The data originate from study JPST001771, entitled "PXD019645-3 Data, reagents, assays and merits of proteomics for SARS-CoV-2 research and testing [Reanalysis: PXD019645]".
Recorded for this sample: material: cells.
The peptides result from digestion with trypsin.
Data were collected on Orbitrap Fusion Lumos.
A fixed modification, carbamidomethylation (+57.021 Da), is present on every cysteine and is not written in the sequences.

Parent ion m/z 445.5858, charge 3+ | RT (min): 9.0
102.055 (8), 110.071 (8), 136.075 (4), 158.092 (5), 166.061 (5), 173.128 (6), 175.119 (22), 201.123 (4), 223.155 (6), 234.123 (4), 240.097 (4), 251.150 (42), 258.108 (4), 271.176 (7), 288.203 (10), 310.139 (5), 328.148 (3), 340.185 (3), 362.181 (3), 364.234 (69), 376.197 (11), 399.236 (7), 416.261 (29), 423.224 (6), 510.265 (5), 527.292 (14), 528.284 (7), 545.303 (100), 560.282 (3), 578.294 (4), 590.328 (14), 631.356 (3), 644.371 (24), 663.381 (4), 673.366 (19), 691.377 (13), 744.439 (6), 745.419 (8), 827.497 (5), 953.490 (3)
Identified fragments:
175.12 y(1)
288.20 y(2)
416.26 y(3)
545.30 y(4)
644.37 y(5)
745.42 y(6)
251.15 b(2)
364.23 b(3)
590.33 b(5)
691.38 b(6)
158.09 y(1)-17
271.18 y(2)-17
399.24 y(3)-17
527.29 y(4)-18
673.37 b(6)-18
223.16 a(2)
663.38 a(6)
173.13 TV-28 internal
201.12 TV internal
240.10 EQ-18 internal
258.11 EQ internal
310.14 PET-18 internal
328.15 PET internal
340.19 LPE internal
102.06 immonium E
110.07 immonium H
Top candidate: IHLPETVEQLR
Confidence in the match: 0.99
Alternatives: -
Chemical formula: C59H99N17O18; Calculated mass: 1333.7354 Da; Precursor mass error: +0.1 ppm; Bonds covered: 8 of 10; Measured neutral mass: 1333.736 Da; Stretches of unproven order: I1-H2, P4-E5